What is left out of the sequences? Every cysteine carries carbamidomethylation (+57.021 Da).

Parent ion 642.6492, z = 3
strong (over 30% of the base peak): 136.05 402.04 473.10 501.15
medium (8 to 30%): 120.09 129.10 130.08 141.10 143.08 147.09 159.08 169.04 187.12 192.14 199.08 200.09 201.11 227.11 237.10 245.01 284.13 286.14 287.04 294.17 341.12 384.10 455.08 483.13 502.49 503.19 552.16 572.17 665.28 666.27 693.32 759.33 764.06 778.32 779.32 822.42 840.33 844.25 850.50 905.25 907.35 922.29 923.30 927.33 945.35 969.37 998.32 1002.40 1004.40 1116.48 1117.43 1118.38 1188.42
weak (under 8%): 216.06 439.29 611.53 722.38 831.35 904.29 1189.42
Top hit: YTFAHTSNPELLEEFK
ID confidence: confident
Monoisotopic mass: 1924.9207 Da | Error: +2.6 ppm | Cleavages seen: 9 of 15 | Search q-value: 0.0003 | Source protein: Protein disulfide-isomerase (A0A913YKW8) | Location: 1015-1030 | Species: Exaiptasia diaphana | Precursor neutral mass: 1924.926 Da
Peak annotations: 147.09 -> y1 | 294.17 -> y2 | 552.16 -> y4 | 665.28 -> y5 | 778.32 -> y6 | 907.35 -> y7 | 1004.40 -> y8 | 503.19 -> y8++ | 722.38 -> y12++ | 831.35 -> y14++ | 483.13 -> b4 | 922.29 -> b8 | 822.42 -> y14-H2O++ | 904.29 -> b8-H2O | 501.15 -> b9-H2O++ | 237.10 -> a2 | 384.10 -> a3 | 455.08 -> a4 | 120.09 -> imm(F) | 136.05 -> imm(Y) | 779.32 -> y6 isotope | 923.30 -> b8 isotope

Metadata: Origin (species): Exaiptasia diaphana. Sample conditions: material: host tissue fraction (symbionts removed). Proteins were subjected to digestion with trypsin. Recorded with HCD fragmentation (instrument: Orbitrap Fusion Lumos). Fragment masses are of low resolution, good to about 0.5 m/z.